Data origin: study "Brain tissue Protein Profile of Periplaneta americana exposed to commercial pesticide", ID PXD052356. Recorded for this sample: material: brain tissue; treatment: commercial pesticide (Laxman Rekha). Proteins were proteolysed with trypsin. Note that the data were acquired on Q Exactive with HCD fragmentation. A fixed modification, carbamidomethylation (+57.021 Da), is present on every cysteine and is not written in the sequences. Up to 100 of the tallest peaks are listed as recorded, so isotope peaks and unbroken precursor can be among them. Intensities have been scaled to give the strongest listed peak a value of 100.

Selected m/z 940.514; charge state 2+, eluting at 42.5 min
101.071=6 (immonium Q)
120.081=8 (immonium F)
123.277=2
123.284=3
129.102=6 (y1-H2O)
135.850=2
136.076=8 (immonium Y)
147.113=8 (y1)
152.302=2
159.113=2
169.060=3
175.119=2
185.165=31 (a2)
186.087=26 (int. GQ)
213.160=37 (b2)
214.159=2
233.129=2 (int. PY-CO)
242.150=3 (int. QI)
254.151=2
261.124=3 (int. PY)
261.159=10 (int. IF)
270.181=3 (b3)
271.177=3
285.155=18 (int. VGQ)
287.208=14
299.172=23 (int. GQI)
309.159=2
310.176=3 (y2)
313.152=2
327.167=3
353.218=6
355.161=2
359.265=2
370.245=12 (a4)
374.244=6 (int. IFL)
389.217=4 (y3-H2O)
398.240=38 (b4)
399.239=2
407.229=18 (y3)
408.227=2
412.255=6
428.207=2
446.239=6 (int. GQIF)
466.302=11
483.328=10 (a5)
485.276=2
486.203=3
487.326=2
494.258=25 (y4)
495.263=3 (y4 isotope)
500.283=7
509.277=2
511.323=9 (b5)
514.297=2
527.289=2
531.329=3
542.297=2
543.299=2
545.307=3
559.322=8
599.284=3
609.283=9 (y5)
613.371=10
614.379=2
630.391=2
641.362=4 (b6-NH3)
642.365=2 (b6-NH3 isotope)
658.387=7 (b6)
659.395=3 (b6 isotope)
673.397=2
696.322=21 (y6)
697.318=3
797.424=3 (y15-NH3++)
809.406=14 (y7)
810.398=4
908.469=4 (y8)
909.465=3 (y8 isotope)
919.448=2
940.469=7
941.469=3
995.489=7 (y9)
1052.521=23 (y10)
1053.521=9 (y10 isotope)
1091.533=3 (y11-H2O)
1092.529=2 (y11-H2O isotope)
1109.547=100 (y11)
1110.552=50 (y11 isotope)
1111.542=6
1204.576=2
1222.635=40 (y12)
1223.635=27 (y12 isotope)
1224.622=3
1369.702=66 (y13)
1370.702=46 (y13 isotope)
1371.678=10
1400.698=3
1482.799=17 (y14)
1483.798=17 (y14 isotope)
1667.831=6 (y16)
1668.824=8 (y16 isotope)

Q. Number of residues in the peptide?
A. 18 residues.

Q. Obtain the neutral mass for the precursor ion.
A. 1879.013 Da, i.e. (m/z − 1.00728) × 2.

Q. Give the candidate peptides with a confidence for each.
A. LVGQIFLGGSVLSDSPYK (0.99)

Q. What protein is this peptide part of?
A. Selenium-binding protein 1 (ANN_20622, A0ABQ8SDK2), residues 484 to 501.